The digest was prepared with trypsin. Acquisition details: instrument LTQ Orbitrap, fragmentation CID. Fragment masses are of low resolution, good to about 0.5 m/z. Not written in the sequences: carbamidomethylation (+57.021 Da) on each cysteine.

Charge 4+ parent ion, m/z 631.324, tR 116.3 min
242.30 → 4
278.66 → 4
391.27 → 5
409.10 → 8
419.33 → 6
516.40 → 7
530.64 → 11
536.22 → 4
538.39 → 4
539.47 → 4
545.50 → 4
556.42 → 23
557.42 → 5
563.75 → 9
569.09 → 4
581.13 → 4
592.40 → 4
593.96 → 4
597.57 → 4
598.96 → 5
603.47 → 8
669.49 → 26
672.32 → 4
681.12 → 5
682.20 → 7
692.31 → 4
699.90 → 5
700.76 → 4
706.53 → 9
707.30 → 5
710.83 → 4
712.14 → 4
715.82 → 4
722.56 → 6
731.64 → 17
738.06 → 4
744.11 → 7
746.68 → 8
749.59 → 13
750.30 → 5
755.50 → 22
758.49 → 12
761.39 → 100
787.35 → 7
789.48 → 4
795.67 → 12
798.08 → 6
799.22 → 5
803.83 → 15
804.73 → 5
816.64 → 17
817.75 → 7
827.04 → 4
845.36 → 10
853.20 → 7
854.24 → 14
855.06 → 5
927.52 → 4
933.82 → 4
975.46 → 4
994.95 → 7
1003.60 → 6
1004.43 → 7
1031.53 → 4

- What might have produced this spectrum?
  LKFQDWDKTSLENTFIHNTGK 0.99

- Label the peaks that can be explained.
  761.39 y19+++, 669.49 y6+, 556.42 y5+, 731.64 y13++, 816.64 y7+, 803.83 b13++ or y20+++, 854.24 b14++, 795.67 y14++, 746.68 b12++, 853.20 y15++, 817.75 y7+ isotope, 1003.60 y17++, 419.33 y4+, 557.42 y5+ isotope, 681.12 y12++, 581.13 y10++, 242.30 b2+, 538.39 y5-H2O+, 927.52 b15++, 1031.53 y9+

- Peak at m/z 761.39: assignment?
  The annotation at m/z 761.39 is y19+++, which stands for the last 19 residues (FQDWDKTSLENTFIHNTGK), charge 3+.